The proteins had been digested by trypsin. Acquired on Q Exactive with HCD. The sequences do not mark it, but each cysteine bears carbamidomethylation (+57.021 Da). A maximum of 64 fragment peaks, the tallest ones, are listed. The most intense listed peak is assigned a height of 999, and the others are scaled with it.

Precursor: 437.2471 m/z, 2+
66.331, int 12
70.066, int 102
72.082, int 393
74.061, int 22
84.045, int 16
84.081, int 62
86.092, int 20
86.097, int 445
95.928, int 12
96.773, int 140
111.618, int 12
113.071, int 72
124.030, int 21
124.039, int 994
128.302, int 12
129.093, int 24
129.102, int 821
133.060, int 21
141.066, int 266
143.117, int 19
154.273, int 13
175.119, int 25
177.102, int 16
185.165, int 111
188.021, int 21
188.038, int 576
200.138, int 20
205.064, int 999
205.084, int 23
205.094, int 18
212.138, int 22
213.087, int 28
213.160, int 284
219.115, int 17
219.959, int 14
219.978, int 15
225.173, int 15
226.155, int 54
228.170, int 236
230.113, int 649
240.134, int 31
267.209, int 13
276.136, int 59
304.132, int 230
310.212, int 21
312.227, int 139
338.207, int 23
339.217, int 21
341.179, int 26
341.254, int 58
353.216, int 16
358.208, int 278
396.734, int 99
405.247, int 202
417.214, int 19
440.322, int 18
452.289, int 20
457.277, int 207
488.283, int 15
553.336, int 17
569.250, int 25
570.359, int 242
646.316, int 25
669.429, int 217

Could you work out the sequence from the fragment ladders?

In neutral form, the 2+ precursor at m/z 437.2471 has a mass of 872.480 Da.

Start at 19.018 (water plus a proton) and follow the y series from the C-terminus:
y1 133.060: +114.042 = N
y2 230.113: +97.053 = P
y3 358.208: +128.095 = K
y4 457.277: +99.069 = V
y5 570.359: +113.082 = L/I
y6 669.429: +99.070 = V
From the last y ion to the intact peptide (MH+): 204.06 = a gap (could be G + M(+15.99), in either order)

b-ion ladder, read starting at the N-terminus, from a single proton (1.007):
b2 205.064: +204.057 = a gap (could be G + M(+15.99), in either order)
b3 304.132: +99.068 = V
b4 417.214: +113.082 = L/I

The steps fix [204.057 Da]VLVKPN, where a mass stands for residues that they leave open. Each L may be isoleucine.

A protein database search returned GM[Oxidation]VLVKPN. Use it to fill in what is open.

GM[Oxidation] weighs 204.057, for the gap of 204.057.
Calculated mass 872.479 Da; observed 872.480 Da.

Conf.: 0.99
Fragment assignments: 133.06 y1 +N | 230.11 y2 +P | 358.21 y3 +K | 457.28 y4 +V | 570.36 y5 +L | 669.43 y6 +V | 205.06 b2 +GM[Oxidation] | 304.13 b3 +V | 417.21 b4 +L | 213.09 y2-17 | 341.18 y3-17 | 553.34 y5-17 | 141.07 b2-64 | 240.13 b3-64 | 353.22 b4-64 | 452.29 b5-64 | 276.14 a3 | 405.25 precursor-64^2+ | 185.17 int VL-28 | 213.16 int VL | 226.16 int KP | 228.17 int VK | 312.23 int VLV | 341.25 int LVK | 440.32 int VLVK | 70.07 imm P | 72.08 imm V | 84.08 imm K-17 | 86.10 imm L/I